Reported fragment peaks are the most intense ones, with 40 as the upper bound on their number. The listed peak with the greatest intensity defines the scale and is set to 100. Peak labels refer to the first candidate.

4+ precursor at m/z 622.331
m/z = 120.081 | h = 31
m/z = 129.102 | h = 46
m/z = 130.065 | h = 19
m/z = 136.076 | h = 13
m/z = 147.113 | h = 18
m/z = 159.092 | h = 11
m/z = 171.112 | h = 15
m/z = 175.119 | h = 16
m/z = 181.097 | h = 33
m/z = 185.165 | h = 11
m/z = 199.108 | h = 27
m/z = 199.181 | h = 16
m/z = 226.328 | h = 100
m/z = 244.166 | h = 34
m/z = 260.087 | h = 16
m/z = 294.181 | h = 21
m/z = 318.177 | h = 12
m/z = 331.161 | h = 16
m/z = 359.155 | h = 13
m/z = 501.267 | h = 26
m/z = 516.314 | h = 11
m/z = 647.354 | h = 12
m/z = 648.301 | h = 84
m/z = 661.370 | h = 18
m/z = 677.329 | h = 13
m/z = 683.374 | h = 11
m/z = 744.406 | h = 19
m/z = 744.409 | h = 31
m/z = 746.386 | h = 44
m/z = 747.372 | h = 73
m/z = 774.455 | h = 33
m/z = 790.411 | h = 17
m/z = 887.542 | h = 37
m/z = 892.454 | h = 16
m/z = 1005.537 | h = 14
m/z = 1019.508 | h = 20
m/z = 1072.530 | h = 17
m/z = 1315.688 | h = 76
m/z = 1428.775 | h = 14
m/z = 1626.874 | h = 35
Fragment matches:
147.113,y1+ +K
244.166,y2+ +P
1315.688,y11+
1428.775,y12+ +L
1626.874,y14+ +PT
501.267,b5+
648.301,b6+ +M[Oxidation]
747.372,b7+ +V
129.102,y1-H2O+
683.374,b7-CH4SO+
120.081,imm F
Top hit: KGESVM[Oxidation]VLPTLPEEEAKQLFPK (strong)
Molecular formula: C112H184N26O35S
Share of listed intensity explained: 41%
Taxon: Rattus norvegicus
Observed mass: 2485.295 Da
Residues the ladder does not order: K1-V5, P9-T10, P12-F20

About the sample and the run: organism=Rattus norvegicus. Sample conditions: strain: Brown Norway; material: visual cortex; treatment: orchiectomy. Proteins were subjected to digestion with trypsin. The spectra were recorded on Orbitrap Exploris 480.